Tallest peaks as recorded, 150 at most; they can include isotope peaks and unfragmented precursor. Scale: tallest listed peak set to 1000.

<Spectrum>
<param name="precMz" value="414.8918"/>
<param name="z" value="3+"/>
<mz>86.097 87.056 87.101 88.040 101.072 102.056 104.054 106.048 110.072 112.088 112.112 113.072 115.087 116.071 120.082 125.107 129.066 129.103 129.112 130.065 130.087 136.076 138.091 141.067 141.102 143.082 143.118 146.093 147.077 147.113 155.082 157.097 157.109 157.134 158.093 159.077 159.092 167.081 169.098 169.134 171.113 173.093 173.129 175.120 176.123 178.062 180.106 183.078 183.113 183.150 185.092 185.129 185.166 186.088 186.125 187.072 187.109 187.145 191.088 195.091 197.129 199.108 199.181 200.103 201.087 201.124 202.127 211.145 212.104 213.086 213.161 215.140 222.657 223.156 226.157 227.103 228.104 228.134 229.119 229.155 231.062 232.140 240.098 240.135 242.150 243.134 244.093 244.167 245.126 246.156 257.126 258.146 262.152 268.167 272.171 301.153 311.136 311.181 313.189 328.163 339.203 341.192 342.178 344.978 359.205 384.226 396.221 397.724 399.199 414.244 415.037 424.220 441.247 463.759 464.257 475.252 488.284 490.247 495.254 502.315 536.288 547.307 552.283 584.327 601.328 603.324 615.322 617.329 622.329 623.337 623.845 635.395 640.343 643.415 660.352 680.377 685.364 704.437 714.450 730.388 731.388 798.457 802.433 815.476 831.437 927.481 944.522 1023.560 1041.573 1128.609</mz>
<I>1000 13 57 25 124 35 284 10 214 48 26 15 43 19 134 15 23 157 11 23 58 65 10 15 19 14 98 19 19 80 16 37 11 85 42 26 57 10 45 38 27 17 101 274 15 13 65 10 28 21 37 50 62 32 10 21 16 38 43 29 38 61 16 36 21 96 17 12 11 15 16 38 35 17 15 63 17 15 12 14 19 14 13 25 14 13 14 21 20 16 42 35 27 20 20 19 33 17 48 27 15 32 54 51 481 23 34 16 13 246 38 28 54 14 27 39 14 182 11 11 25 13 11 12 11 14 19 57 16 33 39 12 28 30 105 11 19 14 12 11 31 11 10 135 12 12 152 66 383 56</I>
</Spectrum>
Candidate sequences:
  LAQQAAGLMPSR | 99%
Mods: none
Cleavages seen: 10 of 11
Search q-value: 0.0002
Protein's organism: Streptomyces rimosus
Stretches of unproven order: L1-A2
Fragment ions: 86.097 [L/I immonium], 87.101 [L/I immonium isotope], 101.072 [Q immonium], 104.054 [M immonium], 112.088 [R-17 immonium], 115.087 [internal-AA-28], 129.066 [internal-AG], 129.112 [R immonium], 143.082 [internal-AA], 143.118 [internal-GL-28], 157.097 [internal-PS-28], 157.109 [y1-18], 157.134 [a2], 158.093 [y1-17], 167.081 [internal-PS-18], 171.113 [internal-GL], 175.120 [y1], 176.123 [y1 isotope], 180.106 [y3^2+], 185.092 [internal-PS], 185.129 [b2], 200.103 [internal-AQ], 242.150 [internal-AGL], 245.126 [y2-17], 257.126 [internal-QQ], 262.152 [y2], 313.189 [b3], 328.163 [internal-AQQ], 341.192 [y3-18], 342.178 [y3-17], 359.205 [y3], 399.199 [internal-AQQA], 424.220 [b4-17], 441.247 [b4], 490.247 [y4], 495.254 [b5-17], 603.324 [y5], 622.329 [b7-18], 640.343 [b7], 660.352 [y6], 731.388 [y7], 802.433 [y8]

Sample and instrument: Species: Streptomyces rimosus subsp. rimosus. Sample conditions: material: cells. Proteolytic enzyme: trypsin. The data come from Q Exactive HF. Processing: isotope clusters collapsed and converted to charge 1; other peaks left as measured.